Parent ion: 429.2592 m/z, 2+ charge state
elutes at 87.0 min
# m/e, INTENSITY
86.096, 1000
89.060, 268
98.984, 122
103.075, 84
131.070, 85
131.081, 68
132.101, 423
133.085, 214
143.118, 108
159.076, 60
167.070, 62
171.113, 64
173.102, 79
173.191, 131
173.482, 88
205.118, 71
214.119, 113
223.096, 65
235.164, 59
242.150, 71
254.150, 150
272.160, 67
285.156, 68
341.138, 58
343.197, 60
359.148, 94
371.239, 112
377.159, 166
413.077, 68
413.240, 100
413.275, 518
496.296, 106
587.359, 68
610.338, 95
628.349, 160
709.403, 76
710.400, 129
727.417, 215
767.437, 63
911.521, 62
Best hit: GTIAGLNVL (99%)
Modified residues: none | Mass error: +2.4 ppm | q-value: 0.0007 | Taxon: Homo sapiens | Observed mass: 856.504 Da | Order taken from the database: G1-T2, G5-V8
Annotated peaks: 86.096 [L/I immonium]; 131.081 [a2]; 132.101 [y1]; 159.076 [b2]; 242.150 [internal IAG]; 254.150 [b3-18]; 272.160 [b3]; 285.156 [internal GLN]; 343.197 [b4]

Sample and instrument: Sample source (organism): Homo sapiens. Conditions of this sample: run type: fraction series; strain: SK-N-MC expressing HLA-A*02:01; material: cells; health: Ewing sarcoma; treatment: untreated; extract: HLA class I peptides (bb7.2 immunoprecipitation); fraction: 6. The analysis was done without digesting the sample with a protease. Source instrument: Orbitrap Fusion.